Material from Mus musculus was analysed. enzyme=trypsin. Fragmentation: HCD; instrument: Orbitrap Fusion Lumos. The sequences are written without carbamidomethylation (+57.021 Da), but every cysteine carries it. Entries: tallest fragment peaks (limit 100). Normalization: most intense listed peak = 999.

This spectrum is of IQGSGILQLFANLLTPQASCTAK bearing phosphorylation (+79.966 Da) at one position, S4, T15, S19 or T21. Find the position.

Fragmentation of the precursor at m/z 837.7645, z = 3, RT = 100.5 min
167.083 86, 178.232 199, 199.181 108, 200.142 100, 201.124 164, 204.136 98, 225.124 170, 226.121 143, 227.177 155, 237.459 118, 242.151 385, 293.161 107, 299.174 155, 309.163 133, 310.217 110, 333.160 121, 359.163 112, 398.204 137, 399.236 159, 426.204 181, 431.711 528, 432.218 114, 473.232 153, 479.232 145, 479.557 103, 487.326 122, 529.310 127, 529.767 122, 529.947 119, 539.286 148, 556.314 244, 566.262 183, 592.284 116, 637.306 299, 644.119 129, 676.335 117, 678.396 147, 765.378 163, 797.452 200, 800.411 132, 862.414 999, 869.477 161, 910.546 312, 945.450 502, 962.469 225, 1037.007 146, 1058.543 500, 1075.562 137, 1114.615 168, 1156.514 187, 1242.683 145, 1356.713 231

ion(s): y8^2+ at 431.711, y6 at 637.306 and y8 at 862.414 | fits: T15 | does not fit: S19. The signal assigned to y8^2+ at 431.711, y6 at 637.306 and y8 at 862.414 is compatible with T15 and not with T21. The observation of b6 at 556.314, b8 at 797.452 and b9 at 910.546 is consistent with T15 and inconsistent with S4. So it is T15: IQGSGILQLFANLLT(ph)PQASCTAK.

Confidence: 0.99
Fragment annotation:
199.181: int(IL-CO)
200.142: y2-H2O
201.124: y2-NH3
225.124: b2-NH3
226.121: int(PQ)
227.177: int(IL)
242.151: b2
299.174: b3
333.160: int(FAN)
426.204: b5-NH3
431.711: y8^2+
473.232: y9-H3PO4^2+
479.232: y4
529.767: y10-H3PO4^2+
539.286: b6-NH3
556.314: b6
566.262: y5
637.306: y6
797.452: b8
862.414: y8
910.546: b9
945.450: y9-H3PO4
1058.543: y10-H3PO4
1156.514: y10
1242.683: b12
1356.713: y13-H3PO4